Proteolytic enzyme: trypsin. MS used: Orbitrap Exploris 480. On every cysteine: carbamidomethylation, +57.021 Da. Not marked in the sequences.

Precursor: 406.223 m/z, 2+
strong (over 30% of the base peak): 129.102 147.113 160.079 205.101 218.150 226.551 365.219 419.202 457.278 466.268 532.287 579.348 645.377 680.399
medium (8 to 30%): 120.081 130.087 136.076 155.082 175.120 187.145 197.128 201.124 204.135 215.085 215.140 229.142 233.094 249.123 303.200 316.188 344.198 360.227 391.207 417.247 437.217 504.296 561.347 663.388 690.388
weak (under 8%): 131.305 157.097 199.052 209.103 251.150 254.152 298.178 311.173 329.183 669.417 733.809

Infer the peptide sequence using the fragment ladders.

Precursor neutral mass is 810.431 Da (m/z 406.223, charge state 2+).

y series read C-terminus first; origin at water plus a proton (19.018):
y1 147.113: +128.095 = K
y2 218.150: +71.037 = A
y3 365.219: +147.069 = F
y4 466.268: +101.049 = T
y5 579.348: +113.080 = L/I
y6 680.399: +101.051 = T
From the end of the y ladder to the whole peptide (MH+): 131.04 = M

We match the spectrum to MTLTFAK, calculated mass 810.431 Da. Caveat: nothing in these steps tells L from I.

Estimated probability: 0.99
Marked peaks: 120.081 -> Imm-F | 129.102 -> y(1)-H2O | 130.087 -> y(1)-NH3 | 147.113 -> y(1) | 201.124 -> y(2)-NH3 | 205.101 -> a(2) | 215.085 -> b(2)-H2O | 218.150 -> y(2) | 233.094 -> b(2) | 298.178 -> internal TLT-H2O | 316.188 -> internal TLT | 365.219 -> y(3) | 466.268 -> y(4) | 561.347 -> y(5)-H2O | 579.348 -> y(5) | 680.399 -> y(6)
Likely interfering peptide: EVAHILVPGVGK, charge 3, m/z 406.91; its peaks: 204.135 -> y(2) | 303.200 -> y(3) | 360.227 -> y(4) | 437.217 -> b(4) | 457.278 -> y(5)